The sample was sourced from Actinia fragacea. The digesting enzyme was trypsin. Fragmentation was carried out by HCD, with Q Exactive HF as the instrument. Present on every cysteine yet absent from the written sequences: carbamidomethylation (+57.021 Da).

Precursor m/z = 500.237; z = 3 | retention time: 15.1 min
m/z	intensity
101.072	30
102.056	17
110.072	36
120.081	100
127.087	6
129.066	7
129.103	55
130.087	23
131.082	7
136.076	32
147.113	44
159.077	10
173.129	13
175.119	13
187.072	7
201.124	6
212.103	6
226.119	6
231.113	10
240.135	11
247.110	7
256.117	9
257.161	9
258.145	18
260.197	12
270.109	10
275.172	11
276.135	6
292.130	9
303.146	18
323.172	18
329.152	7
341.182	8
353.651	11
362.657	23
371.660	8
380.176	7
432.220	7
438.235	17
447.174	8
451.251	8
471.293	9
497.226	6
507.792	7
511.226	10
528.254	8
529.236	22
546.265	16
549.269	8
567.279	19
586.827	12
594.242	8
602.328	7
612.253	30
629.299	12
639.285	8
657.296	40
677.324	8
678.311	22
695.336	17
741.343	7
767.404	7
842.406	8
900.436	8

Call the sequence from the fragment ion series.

At charge 3+, a precursor m/z of 500.237 gives a neutral mass of 1497.689 Da.

Reading from the C-terminal end, the y series starts at water plus a proton (19.018):
y1 147.113: +128.095 = K
y2 275.172: +128.059 = Q
y3 438.235: +163.063 = Y
y4 567.279: +129.044 = E
y5 695.336: +128.057 = Q
y6 842.406: +147.070 = F
From the end of the y ladder to the whole peptide (MH+): 656.29 = a gap, left open

b series, reading in from the N-terminus, initial value a proton (1.007):
b 529.236: +528.229 = a gap, left open
b 657.296: +128.060 = Q

From these steps alone: [gap 528.229]QFQEYQK.

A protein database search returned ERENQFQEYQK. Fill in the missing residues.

528.229 Da is EREN, whose residues add up to 528.229.
Whole peptide: calculated 1497.685 Da, measured 1497.689.

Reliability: confident, 99%
Assigned peaks: y1 = 147.113, y2 = 275.172, y3 = 438.235, y4 = 567.279, y5 = 695.336, y6 = 842.406, b4 = 529.236, b5 = 657.296, b5++ = 329.152, y1-H2O = 129.103, y1-NH3 = 130.087, y2-H2O = 257.161, y2-NH3 = 258.145, y4-H2O = 549.269, y5-H2O = 677.324, y5-NH3 = 678.311, b4-H2O = 511.226, b4-H2O++ = 256.117, b5-H2O = 639.285, a1 = 102.056, a5 = 629.299, int. QF = 276.135, int. YQ = 292.130, int. RENQ = 528.254, immonium Q = 101.072, immonium F = 120.081, immonium Y = 136.076